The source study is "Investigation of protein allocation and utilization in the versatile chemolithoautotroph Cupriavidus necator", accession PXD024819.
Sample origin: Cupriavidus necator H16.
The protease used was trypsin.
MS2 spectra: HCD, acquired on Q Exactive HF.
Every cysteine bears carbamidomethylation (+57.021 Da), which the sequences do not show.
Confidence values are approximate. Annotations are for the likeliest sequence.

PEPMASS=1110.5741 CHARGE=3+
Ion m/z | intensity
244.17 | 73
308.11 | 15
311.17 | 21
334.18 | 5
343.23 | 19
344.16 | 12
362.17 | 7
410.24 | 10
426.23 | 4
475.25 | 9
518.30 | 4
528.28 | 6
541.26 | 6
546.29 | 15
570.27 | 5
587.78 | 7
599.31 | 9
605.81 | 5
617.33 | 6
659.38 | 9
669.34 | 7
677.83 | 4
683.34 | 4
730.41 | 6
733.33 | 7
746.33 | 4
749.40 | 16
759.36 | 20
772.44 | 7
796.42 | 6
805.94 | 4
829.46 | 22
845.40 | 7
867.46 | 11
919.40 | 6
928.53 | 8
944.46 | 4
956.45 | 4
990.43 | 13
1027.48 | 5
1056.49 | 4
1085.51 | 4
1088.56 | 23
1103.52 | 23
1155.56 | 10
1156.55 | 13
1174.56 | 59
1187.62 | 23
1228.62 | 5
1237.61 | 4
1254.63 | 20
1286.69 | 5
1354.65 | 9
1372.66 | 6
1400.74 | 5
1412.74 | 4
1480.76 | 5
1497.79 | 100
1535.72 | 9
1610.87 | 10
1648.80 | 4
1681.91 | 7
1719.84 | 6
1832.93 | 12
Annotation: 244.17 is y2, 343.23 is y3, 772.44 is y7, 829.46 is y8, 928.53 is y9, 1088.56 is y10, 1187.62 is y11, 1286.69 is y12, 1400.74 is y13, 1497.79 is y14, 749.40 is y14(2+), 1610.87 is y15, 805.94 is y15(2+), 1681.91 is y16, 308.11 is b2, 733.33 is b7, 919.40 is b9, 990.43 is b10, 1103.52 is b11, 1174.56 is b12, 1372.66 is b14, 1535.72 is b15, 1648.80 is b16, 1719.84 is b17, 1832.93 is b18, 1480.76 is y14-17, 1085.51 is b11-18, 1156.55 is b12-18, 1354.65 is b14-18, 311.17 is int PNV, 344.16 is int PTY-18, 362.17 is int PTY, 410.24 is int PNVV, 426.23 is int PTGGI, 475.25 is int PTYL, 541.26 is int PTGGID, 546.29 is int PTYLA, 570.27 is int PNVVC, 659.38 is int PTYLAL, 669.34 is int PNVVCV
Candidate sequences:
- FCPTGGIDAALAPTYLALPNVVCVGGSWVVPK - confident
PTMs: only the fixed ones | Monoisotopic mass: 3328.6988 Da | Intensity explained: 79% | Protein match: 2-dehydro-3-deoxy-phosphogluconate aldolase (eda, Q0K1X1) | Residues: 158-189 | Species: Cupriavidus necator | Order not fixed by the main ion series: F1-C2, P3-I7, D8-A9, P13-T14, G26-V29, P31-K32